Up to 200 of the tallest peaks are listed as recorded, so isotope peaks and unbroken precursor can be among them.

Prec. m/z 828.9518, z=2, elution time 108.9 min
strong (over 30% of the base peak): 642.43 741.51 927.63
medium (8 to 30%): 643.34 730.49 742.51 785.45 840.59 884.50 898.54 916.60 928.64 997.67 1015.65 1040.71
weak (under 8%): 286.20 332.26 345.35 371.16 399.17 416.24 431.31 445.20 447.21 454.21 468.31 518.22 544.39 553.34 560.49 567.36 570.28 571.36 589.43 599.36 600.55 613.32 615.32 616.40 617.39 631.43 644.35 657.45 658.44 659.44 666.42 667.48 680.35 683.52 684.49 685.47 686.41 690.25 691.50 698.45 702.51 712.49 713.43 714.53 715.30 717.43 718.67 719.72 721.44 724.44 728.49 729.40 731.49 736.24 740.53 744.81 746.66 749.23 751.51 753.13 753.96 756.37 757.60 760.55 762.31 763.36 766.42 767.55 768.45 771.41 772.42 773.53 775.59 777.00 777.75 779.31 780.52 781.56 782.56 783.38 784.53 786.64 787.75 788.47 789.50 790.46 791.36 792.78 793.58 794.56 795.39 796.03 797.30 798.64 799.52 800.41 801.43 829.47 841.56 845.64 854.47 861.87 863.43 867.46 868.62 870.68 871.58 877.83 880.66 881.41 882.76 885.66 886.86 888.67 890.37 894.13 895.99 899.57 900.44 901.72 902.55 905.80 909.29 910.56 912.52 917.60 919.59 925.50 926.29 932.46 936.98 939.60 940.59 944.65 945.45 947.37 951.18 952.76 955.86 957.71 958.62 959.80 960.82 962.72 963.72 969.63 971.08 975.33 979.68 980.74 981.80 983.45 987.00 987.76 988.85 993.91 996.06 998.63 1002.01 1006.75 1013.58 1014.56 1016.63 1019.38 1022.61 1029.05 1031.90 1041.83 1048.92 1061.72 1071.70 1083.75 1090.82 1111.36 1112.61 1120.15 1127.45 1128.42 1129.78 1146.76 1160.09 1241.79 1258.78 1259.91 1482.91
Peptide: VADLW[Dioxidation]LSVVPEAGLR
How sure: 0.90
Could also be: none found
Mods: dioxidation on W5
Formula: C75H121N19O23
Calculated monoisotopic mass: 1655.8883 Da
Matched intensity: 58%
Bonds covered: 7 of 14
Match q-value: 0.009
Protein: Protein TENP (TENP, A0A146J2Y1)
Position in protein: 72-86
Protein's organism: Gallus gallus
Observed mass: 1655.889 Da
Peak assignments: y6 at 642.43, y7 at 741.51, y9 at 927.63, b9 at 1015.65, b8 at 916.60, y8 at 840.59, b9-H2O at 997.67, y6 M+1 at 643.34, y10 at 1040.71, b8-H2O at 898.54, b6 at 730.49, y7 M+1 at 742.51, y9 M+1 at 928.64, b7-H2O at 799.52, b5 at 617.39, y11 at 1258.78, b9 M+1 at 1016.63, b8-H2O M+1 at 899.57, b9-H2O M+1 at 998.63, b6 M+1 at 731.49, y4 at 416.24, b8 M+1 at 917.60, b6-H2O at 712.49, y8 M+1 at 841.56, a7 at 789.50, y10 M+1 at 1041.83, a6 at 702.51, b7-H2O M+1 at 800.41, b6-H2O M+1 at 713.43, y11 M+1 at 1259.91

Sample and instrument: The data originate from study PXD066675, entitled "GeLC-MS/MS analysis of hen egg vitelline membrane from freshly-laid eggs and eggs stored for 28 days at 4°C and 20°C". The sample is from Gallus gallus. The study asks how the proteome of the hen egg vitelline membrane changes during 28 days of egg storage at 4 °C and at 20 °C. Membranes from freshly laid eggs and from stored eggs were pooled (six pools of four eggs per condition) and analysed by label-free GeLC-MS/MS in technical triplicate. Sample details: strain: Lohmann Tradition laying hens; material: egg vitelline membrane; time: 28 days storage; treatment: storage at 4 °C. Enzyme: trypsin. The spectra were recorded on LTQ Orbitrap Velos. Fragments were measured at unit resolution, so match them within 0.5 m/z.